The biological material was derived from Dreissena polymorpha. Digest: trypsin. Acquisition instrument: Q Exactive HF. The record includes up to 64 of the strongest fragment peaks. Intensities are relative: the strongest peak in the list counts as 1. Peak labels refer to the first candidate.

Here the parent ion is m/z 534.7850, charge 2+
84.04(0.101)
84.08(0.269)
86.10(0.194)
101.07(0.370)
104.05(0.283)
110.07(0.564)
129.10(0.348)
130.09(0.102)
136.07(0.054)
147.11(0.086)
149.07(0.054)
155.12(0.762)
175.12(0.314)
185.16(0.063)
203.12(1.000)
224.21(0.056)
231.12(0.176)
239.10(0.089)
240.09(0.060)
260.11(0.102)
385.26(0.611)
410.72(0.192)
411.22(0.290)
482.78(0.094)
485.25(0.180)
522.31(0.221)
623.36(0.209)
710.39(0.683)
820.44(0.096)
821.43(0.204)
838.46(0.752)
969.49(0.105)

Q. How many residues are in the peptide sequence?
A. Residue count: 9.

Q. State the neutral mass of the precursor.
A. 1067.555 Da, from (m/z − 1.00728) × 2.

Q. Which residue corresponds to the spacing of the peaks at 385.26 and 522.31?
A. The two peaks differ by 137.05; this matches histidine (H), residue mass 137.06.

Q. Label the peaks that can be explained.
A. 84.04: imm(Q-NH3), 86.10: imm(L/I), 101.07: imm(Q), 104.05: imm(M), 110.07: imm(H), 175.12: y1, 203.12: a2, 231.12: b2, 260.11: MQ internal, 385.26: y3, 410.72: y7-H2O(2+), 411.22: y7-NH3(2+), 485.25: y8(2+), 522.31: y4, 623.36: y5, 710.39: y6, 820.44: y7-H2O, 821.43: y7-NH3, 838.46: y7, 969.49: y8

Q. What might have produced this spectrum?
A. VMQSTHPIR (0.99)

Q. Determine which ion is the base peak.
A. The peak at m/z 203.12 is assigned to a2, which represents the first 2 residues (VM), charge 1+, minus CO.

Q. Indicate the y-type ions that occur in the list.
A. y1, y3, y4, y5, y6, y7 and y8.